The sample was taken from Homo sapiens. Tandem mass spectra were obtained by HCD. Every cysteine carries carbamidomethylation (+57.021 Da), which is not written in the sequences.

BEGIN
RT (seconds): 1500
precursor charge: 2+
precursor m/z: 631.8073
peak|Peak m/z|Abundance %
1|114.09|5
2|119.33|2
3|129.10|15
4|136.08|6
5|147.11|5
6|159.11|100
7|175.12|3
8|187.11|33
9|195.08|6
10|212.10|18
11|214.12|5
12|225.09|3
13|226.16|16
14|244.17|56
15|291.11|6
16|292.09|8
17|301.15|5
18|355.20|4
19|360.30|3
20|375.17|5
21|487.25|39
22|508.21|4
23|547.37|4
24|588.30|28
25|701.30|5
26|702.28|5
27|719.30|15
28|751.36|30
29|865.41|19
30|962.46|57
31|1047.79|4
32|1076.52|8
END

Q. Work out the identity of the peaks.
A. {"159.11": "a2", "962.46": "y9", "244.17": "y2", "487.25": "y5", "187.11": "b2", "751.36": "y7", "588.30": "y6", "865.41": "y8", "212.10": "internal-NP", "226.16": "y2-H2O", "129.10": "y1-H2O", "1076.52": "y10", "136.08": "imm Y", "301.15": "b3", "375.17": "internal-PNY", "147.11": "y1", "214.12": "internal-VN", "355.20": "y3-H2O"}

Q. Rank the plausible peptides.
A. SVNPNYTGGEPK
Chance of being right: 99%

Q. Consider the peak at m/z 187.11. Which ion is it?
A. The peak at m/z 187.11 comes from b2, that is, the first 2 residues (SV), charge 1+.

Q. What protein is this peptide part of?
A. Homeobox protein Hox-D4 (HOXD4, P09016), residues 144 to 155.

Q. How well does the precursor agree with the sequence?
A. Theoretical m/z = 631.8042, thus error = +4.9 ppm.

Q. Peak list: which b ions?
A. b2 and b3.